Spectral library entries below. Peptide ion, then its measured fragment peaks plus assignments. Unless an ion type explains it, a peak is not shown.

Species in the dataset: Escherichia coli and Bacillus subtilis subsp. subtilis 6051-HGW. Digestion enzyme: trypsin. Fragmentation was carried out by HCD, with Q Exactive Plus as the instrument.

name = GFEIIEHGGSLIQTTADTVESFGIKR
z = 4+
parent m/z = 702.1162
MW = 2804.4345
m/z | INTENSITY | Annotation
:--- | :--- | :---
199.181 | 64 | int(II-CO)
201.123 | 124 | int(SL)
205.098 | 594 | b2
217.083 | 75 | int(DT)
227.175 | 71 | int(II)
230.113 | 103 | int(QT)
242.150 | 79 | int(IQ)
288.119 | 114 | int(TAD)
303.215 | 84 | y2
334.138 | 356 | b3
447.227 | 56 | b4
468.272 | 83 | y8(2+)
473.320 | 278 | y4
518.795 | 219 | y9(2+)
576.310 | 219 | y10(2+)
603.311 | 63 | y11-NH3(2+)
611.824 | 466 | y11(2+)
620.389 | 90 | y5
662.351 | 589 | y12(2+)
703.866 | 59 | y13-H2O(2+)
707.423 | 732 | y6
712.874 | 999 | y13(2+)
767.899 | 317 | y14-H2O(2+)
768.392 | 657 | y14-NH3(2+)
776.900 | 451 | y14(2+)
826.406 | 73 | b7
833.447 | 90 | y15(2+)
836.463 | 893 | y7
867.791 | 96 | y24(3+)
935.532 | 372 | y8
1009.473 | 366 | b10-H2O
1027.476 | 389 | b10
1036.575 | 337 | y9
1122.552 | 587 | b11-H2O
1140.572 | 719 | b11
1151.602 | 502 | y10
1222.645 | 365 | y11
1253.652 | 232 | b12
1323.696 | 103 | y12
1424.727 | 112 | y13
Probability: 99%